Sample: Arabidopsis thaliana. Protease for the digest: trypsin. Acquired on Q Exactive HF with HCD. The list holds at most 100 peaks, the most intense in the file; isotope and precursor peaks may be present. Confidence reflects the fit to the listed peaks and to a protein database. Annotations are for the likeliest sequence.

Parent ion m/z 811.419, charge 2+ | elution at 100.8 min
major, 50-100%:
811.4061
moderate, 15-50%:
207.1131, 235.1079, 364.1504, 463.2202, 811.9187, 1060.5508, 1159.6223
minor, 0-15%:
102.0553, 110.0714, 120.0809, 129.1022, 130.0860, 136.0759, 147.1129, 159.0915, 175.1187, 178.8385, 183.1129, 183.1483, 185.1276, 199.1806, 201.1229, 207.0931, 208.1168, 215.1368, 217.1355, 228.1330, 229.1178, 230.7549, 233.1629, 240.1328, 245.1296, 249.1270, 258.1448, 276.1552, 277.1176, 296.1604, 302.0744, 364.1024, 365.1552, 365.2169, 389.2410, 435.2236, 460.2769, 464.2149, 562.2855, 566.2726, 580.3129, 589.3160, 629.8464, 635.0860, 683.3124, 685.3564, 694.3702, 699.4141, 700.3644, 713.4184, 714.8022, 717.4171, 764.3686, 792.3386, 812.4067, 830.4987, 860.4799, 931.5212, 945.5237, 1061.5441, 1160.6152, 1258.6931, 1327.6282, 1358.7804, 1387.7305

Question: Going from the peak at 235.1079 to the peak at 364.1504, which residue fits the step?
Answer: It works out to 129.0425, which fits glutamate (E) (residue mass 129.0426).

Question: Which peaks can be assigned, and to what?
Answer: {"147.1129": "y_1", "276.1552": "y_2", "389.2410": "y_3", "460.2769": "y_4", "589.3160": "y_5", "717.4171": "y_6", "830.4987": "y_7", "945.5237": "y_8", "1060.5508": "y_9", "1159.6223": "y_10", "580.3129": "y_10 2+", "1258.6931": "y_11", "629.8464": "y_11 2+", "1387.7305": "y_12", "694.3702": "y_12 2+", "235.1079": "b_2", "364.1504": "b_3", "463.2202": "b_4", "562.2855": "b_5", "792.3386": "b_7", "129.1022": "y_1-H2O", "130.0860": "y_1-NH3", "258.1448": "y_2-H2O", "685.3564": "y_12-H2O 2+", "207.1131": "a_2", "435.2236": "a_4", "185.1276": "int. AL", "201.1229": "int. EV-CO", "229.1178": "int. EV", "277.1176": "int. FE", "102.0553": "immonium E", "120.0809": "immonium F", "208.1168": "a_2 iso1", "365.1552": "b_3 iso1"}

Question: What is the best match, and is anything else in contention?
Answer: SFEVVDDIKEALEK, 99%

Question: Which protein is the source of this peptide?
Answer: Peroxidase 17 (PER17, Q9SJZ2), residues 97 to 110; number of other genes with the same peptide: 1.

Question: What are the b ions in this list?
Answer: b2, b3, b4, b5 and b7.